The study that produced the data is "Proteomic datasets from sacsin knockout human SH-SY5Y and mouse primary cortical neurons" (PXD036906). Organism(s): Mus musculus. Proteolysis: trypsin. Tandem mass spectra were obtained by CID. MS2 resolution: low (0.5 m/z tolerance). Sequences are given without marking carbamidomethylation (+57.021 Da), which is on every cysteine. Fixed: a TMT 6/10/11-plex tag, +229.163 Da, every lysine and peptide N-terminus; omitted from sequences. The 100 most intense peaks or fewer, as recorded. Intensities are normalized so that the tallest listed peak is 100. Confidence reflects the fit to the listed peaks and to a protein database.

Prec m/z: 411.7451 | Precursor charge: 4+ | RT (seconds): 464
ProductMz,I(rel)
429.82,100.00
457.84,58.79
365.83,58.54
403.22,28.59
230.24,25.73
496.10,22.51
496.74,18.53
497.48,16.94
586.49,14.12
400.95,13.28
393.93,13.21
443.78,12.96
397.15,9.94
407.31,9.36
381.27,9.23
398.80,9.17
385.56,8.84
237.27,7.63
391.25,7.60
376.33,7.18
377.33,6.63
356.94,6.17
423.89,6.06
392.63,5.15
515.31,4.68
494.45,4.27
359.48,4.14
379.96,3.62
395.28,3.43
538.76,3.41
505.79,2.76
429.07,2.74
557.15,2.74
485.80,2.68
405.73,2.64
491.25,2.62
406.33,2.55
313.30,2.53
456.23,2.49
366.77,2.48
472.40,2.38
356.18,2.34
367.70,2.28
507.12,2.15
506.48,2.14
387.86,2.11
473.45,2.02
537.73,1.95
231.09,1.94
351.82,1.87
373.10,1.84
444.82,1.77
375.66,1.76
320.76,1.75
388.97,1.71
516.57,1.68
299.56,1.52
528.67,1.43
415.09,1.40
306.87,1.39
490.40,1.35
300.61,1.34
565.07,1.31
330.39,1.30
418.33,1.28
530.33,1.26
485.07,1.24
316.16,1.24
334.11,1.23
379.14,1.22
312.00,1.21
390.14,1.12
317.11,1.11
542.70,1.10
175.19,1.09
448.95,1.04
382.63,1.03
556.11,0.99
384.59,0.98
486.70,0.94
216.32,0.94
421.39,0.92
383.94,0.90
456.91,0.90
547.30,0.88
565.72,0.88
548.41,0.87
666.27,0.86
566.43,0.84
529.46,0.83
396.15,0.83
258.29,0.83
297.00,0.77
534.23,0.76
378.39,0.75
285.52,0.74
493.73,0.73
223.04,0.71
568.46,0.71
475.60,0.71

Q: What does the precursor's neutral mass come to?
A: Neutral mass = 4 × (m/z − 1.00728) = 1642.951 Da.

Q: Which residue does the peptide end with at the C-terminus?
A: K = lysine.

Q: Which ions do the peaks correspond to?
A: 365.83: y4(2+), 376.33: y1, 407.31: precursor-18(4+), 429.82: y5(2+), 457.84: b6(2+), 494.45: y6(2+), 497.48: b7-18(2+), 586.49: y8(2+)

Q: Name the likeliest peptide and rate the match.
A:
1. SRPSQEPTRK | 0.99

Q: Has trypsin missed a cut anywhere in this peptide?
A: 1 missed: after R9.